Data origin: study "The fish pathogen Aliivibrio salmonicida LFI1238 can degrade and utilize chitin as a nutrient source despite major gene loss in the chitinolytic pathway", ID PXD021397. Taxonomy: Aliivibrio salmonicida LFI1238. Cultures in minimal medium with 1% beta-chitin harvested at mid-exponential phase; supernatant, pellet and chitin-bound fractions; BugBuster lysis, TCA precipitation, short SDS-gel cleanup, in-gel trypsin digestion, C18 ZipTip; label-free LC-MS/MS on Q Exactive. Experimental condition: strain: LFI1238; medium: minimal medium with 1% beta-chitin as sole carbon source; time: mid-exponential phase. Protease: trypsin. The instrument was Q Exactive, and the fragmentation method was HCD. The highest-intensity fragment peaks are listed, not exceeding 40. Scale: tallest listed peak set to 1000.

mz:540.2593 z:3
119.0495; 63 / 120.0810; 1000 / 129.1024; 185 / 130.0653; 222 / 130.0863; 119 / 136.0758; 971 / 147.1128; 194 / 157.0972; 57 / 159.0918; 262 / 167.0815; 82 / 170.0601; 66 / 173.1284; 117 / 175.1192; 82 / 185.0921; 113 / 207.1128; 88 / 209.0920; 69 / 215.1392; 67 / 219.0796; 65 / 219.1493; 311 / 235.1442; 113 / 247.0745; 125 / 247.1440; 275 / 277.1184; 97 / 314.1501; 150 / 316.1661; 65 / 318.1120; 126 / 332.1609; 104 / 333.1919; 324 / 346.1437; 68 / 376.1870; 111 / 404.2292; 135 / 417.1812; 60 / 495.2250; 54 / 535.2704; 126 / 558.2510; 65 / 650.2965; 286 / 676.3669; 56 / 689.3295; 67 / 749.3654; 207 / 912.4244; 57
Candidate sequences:
* VFEPSFYVDMAWK (confidence 0.99)
Mods: none; Chemical formula: C79H107N15O20S; Calculated monoisotopic mass: 1617.7538 Da; Precursor error: +1.4 ppm; Explained intensity: 85%; Bonds covered: 9 of 12; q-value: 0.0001; Protein match: Lipoprotein (VSAL_I1975, B6EH78); Residues: 139-151
Marked peaks:
119.0495; 63 <?> / 120.0810; 1000 <immonium F> / 129.1024; 185 <y1-H2O> / 130.0653; 222 <?> / 130.0863; 119 <y1-NH3> / 136.0758; 971 <immonium Y> / 147.1128; 194 <y1> / 157.0972; 57 <int. PS-CO> / 159.0918; 262 <immonium W> / 167.0815; 82 <int. PS-H2O> / 170.0601; 66 <?> / 173.1284; 117 <?> / 175.1192; 82 <?> / 185.0921; 113 <int. PS> / 207.1128; 88 <?> / 209.0920; 69 <?> / 215.1392; 67 <?> / 219.0796; 65 <int. DM-CO> / 219.1493; 311 <a2> / 235.1442; 113 <?> / 247.0745; 125 <int. DM> / 247.1440; 275 <b2> / 277.1184; 97 <int. FE> / 314.1501; 150 <int. PSF-H2O> / 316.1661; 65 <y2-NH3> / 318.1120; 126 <int. DMA> / 332.1609; 104 <int. PSF> / 333.1919; 324 <y2> / 346.1437; 68 <int. VDM> / 376.1870; 111 <b3> / 404.2292; 135 <y3> / 417.1812; 60 <int. VDMA> / 495.2250; 54 <int. PSFY> / 535.2704; 126 <y4> / 558.2510; 65 <?> / 650.2965; 286 <y5> / 676.3669; 56 <?> / 689.3295; 67 <b6-H2O> / 749.3654; 207 <y6> / 912.4244; 57 <y7>